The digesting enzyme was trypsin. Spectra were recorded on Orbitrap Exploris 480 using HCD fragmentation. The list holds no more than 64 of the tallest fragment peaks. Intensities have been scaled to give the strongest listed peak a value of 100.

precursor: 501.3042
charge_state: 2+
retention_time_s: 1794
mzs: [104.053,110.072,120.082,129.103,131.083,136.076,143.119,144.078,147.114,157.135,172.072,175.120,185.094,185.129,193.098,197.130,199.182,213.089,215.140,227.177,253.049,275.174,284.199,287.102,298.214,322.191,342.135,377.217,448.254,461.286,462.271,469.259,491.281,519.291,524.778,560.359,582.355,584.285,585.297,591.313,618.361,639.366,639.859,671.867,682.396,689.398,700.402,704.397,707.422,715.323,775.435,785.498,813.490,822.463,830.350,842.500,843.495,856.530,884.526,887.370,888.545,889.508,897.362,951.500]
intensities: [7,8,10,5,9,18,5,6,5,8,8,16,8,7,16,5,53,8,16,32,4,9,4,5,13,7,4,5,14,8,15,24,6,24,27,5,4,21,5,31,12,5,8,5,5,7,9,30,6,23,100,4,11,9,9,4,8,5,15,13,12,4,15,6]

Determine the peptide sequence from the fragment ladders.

With m/z 501.3042 and charge 2+, the precursor has a neutral mass of 1000.594 Da.

The y ladder begins at 19.018 (water plus a proton) and is read from the C-terminus:
y1 175.120: +156.102 = R
y? 462.271: +287.151 = perhaps M + R (order unknown)
y? 591.313: +129.042 = E
y? 704.397: +113.084 = L/I
y? 775.435: +71.038 = A
From the last y ion to the whole peptide (MH+): 226.17 = a gap consistent with L/I + L/I

The b series is read from the N-terminus and starts from a proton (1.007):
b2 227.177: +226.170 = a gap consistent with L/I + L/I
b3 298.214: +71.037 = A

Putting the steps together: <226.170>ALE<287.151>R. This is not a full sequence. Read L as L or I.

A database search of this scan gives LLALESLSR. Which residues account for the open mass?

The gap of 226.170 is LL, calculated 226.168.
The gap of 287.151 is SLS, calculated 287.148.
The whole peptide comes to 1000.592 Da, against 1000.594 measured.

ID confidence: confident
Ions assigned: y1 (175.120) | a2 (199.182) | b2 (227.177) | b3 (298.214) | y4 (462.271) | y5 (591.313) | y6 (704.397) | y7 (775.435)
Likely also present: TRELISLAVAATTR, charge 3, m/z 501.30; its peaks: y3 (377.217) | y4 (448.254) | y5 (519.291) | y6 (618.361) | y7 (689.398) | b6 (700.402) | b7 (813.490) | b8 (884.526)